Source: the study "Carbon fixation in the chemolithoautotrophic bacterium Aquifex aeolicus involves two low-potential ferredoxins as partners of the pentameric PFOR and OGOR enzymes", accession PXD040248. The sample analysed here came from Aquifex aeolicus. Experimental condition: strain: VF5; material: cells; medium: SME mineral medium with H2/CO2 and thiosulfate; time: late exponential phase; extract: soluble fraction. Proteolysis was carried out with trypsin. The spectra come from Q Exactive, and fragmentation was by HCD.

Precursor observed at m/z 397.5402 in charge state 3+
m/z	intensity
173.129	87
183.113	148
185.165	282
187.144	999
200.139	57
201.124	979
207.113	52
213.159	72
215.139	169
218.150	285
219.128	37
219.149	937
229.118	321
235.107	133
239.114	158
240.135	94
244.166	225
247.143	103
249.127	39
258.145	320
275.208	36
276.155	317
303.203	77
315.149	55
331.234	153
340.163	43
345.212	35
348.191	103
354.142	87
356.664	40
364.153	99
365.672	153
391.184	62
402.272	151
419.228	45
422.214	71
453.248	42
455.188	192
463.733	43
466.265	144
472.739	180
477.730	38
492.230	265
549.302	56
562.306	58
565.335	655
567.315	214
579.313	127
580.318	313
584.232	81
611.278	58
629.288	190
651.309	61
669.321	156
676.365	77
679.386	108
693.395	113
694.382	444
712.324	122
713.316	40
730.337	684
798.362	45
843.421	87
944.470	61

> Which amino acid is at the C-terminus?
Lysine, K.

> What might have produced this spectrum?
1. FVTITHTDEK: 0.99

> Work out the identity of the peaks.
a2 219.149; b2 247.143; y2-H2O 258.145; y2 276.155; y5++ 315.149; int. THT 340.163; b3 348.191; int. HTD 354.142; y6-H2O++ 356.664; y6++ 365.672; y3 391.184; y7++ 422.214; int. TITH 453.248; int. THTD 455.188; y8-H2O++ 463.733; y8++ 472.739; y4 492.230; y5-H2O 611.278; y5 629.288; y6-H2O 712.324; y6-NH3 713.316; y6 730.337; y7 843.421; y8 944.470

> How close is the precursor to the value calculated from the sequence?
From the calculated m/z, 397.5399, an error of +0.7 ppm follows.